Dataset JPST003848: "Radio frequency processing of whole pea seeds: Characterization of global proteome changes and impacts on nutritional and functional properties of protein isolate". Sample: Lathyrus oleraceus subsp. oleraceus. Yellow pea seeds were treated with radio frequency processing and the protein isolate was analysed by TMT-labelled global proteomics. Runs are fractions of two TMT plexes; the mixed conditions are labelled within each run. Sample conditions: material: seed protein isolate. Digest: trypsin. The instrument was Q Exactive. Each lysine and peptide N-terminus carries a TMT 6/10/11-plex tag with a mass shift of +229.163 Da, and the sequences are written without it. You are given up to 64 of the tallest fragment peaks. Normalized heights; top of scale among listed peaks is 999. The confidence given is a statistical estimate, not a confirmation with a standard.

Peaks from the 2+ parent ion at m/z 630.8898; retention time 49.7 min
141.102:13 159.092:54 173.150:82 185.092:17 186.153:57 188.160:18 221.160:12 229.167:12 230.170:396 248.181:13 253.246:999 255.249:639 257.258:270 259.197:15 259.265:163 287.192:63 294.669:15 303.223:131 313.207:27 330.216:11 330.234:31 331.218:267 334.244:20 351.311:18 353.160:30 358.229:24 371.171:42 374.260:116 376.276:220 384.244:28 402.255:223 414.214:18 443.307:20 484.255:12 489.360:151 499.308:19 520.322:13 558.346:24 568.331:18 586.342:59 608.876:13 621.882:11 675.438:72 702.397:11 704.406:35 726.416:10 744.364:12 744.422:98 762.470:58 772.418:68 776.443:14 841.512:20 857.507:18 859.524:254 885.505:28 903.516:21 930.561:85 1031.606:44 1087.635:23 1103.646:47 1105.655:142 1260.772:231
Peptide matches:
* TAPSWLK | 99%
PTMs: only the fixed ones | Molecular formula: C54[13C]8H99N11[15N]2O14 | Theoretical neutral mass: 1259.7644 Da | Precursor mass error: +0.5 ppm | Matched intensity: 48% | Bonds covered: 6 of 6 | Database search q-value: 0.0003 | Neutral mass: 1259.765 Da | Order taken from the database: none
Peak identities:
y1: 376.276
y2: 489.360
y3: 675.438
y4: 762.470
y5: 859.524
y6: 930.561
b1: 331.218
b2: 402.255
b3: 499.308
b4: 586.342
b5: 772.418
b6: 885.505
y5-H2O: 841.512
b2-H2O: 384.244
b4-H2O: 568.331
a1: 303.223
a2: 374.260
a4: 558.346
a5: 744.422
a6: 857.507
precursor-H2O(2+): 621.882
precursor: 1260.772
internal-PSW-H2O: 353.160
internal-PSW: 371.171
internal-PSWL: 484.255
immonium W: 159.092
intact tag: 230.170